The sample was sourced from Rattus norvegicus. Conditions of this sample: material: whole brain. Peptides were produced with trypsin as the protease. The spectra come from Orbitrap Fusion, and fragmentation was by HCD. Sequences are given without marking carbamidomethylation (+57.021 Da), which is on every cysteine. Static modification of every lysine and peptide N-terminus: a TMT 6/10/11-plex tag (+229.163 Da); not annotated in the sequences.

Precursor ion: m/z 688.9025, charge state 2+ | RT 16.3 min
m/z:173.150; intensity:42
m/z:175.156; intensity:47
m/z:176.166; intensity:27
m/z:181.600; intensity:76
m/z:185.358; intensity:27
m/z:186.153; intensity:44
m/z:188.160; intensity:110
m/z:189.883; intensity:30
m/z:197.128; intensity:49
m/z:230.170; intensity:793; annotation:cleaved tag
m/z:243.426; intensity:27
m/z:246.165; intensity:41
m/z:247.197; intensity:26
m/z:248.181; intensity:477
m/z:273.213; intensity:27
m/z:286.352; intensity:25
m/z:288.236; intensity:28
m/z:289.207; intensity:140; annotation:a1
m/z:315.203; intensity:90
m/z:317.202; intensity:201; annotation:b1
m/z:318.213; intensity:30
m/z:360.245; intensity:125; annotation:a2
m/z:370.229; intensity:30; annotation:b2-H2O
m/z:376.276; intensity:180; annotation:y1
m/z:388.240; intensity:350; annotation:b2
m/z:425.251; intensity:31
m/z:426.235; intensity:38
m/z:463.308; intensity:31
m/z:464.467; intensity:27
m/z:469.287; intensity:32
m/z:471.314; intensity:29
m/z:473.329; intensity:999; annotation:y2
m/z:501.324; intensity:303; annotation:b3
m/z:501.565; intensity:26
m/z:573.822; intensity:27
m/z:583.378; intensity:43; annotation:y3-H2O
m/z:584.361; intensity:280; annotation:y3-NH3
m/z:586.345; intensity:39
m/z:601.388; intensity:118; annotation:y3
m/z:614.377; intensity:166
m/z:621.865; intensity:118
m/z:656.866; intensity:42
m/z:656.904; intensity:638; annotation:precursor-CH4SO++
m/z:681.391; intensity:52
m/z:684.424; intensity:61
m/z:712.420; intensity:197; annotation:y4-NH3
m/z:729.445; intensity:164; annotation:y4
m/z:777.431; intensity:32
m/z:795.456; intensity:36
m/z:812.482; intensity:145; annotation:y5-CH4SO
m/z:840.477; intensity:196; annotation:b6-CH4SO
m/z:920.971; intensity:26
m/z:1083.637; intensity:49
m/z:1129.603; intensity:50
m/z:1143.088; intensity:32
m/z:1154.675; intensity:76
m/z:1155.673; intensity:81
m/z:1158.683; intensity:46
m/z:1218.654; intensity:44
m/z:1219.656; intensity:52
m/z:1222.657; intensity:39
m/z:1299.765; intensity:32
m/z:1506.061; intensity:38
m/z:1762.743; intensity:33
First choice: SALM[Oxidation]QQPK
ID confidence: almost certain
Calculated monoisotopic mass: 1375.7899 Da
Share of listed intensity explained: 65%
Backbone bonds with an ion: 7 of 7